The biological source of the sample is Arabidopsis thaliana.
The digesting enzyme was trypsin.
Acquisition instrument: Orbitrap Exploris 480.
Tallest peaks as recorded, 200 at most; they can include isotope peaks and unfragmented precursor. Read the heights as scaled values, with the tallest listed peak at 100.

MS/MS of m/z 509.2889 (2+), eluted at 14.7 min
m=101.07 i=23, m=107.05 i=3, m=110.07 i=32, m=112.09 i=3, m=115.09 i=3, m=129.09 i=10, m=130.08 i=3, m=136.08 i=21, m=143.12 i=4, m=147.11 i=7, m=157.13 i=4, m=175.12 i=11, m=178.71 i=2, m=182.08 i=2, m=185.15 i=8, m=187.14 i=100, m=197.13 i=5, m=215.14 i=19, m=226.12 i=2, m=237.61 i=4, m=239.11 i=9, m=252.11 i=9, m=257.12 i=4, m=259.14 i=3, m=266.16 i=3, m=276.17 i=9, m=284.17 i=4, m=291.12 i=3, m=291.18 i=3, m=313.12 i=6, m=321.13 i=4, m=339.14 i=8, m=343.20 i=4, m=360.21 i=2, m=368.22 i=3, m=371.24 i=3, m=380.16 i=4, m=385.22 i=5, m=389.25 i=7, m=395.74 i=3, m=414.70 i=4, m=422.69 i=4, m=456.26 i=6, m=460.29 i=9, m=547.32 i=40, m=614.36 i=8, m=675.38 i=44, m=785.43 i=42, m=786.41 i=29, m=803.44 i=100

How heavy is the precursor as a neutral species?
With 1.00728 as the proton mass, (m/z − 1.00728) × 2 = 1016.563 Da.

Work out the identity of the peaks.
y1 = 175.12, y2 = 276.17, y3 = 389.25, y4 = 460.29, y5 = 547.32, y6 = 675.38, y7 = 803.44, b2 = 215.14, b3 = 343.20, y2-NH3 = 259.14, y3-H2O = 371.24, y7-H2O = 785.43, y7-NH3 = 786.41, b2-H2O = 197.13, a2 = 187.14, QQ internal = 257.12, immonium Q = 101.07, immonium R-NH3 = 112.09

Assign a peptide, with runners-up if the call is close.
TIQQSALTR
Assignment confidence: near certain, 99%
Next best: none